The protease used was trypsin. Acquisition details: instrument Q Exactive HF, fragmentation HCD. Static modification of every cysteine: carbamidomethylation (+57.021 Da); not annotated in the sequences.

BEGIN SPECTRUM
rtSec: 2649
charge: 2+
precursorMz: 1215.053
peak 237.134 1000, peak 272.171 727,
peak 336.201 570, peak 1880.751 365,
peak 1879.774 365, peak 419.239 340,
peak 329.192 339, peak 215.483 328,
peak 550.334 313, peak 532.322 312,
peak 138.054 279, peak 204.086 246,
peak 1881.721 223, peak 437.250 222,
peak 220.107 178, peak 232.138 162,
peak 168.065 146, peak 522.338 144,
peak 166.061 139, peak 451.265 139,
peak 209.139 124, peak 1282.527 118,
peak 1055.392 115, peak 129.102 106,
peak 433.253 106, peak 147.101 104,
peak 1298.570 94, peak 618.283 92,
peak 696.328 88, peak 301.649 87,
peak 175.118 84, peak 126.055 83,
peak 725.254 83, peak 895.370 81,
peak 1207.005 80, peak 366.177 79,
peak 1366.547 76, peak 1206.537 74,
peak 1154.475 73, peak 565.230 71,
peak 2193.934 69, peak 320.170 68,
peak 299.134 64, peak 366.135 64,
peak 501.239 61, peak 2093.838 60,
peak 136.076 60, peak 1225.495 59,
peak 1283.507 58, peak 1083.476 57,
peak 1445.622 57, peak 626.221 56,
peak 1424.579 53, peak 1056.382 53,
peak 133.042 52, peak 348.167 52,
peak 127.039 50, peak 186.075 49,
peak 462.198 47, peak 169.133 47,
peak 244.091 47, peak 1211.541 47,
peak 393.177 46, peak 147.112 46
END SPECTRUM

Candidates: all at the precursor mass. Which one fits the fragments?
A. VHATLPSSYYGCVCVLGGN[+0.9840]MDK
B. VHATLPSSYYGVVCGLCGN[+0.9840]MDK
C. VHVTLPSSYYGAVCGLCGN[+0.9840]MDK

Answer: C (VHVTLPSSYYGAVCGLCGN[+0.9840]MDK).

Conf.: fairly confident, 95%
Interpreted peaks:
- 129.102: y1-H2O
- 133.042: Imm-C(cam)
- 136.076: Imm-Y
- 147.112: y1
- 209.139: a2
- 237.134: b2
- 336.201: b3
- 393.177: y3
- 419.239: b4-H2O
- 437.250: b4
- 451.265: int HVTL
- 522.338: a5
- 532.322: b5-H2O
- 550.334: b5
- 565.230: y5
- 725.254: y6
- 895.370: y8
- 1055.392: y9
- 1154.475: y10
- 1206.537: prec-NH3²⁺
- 1225.495: y11
- 1282.527: y12
- 1879.774: y17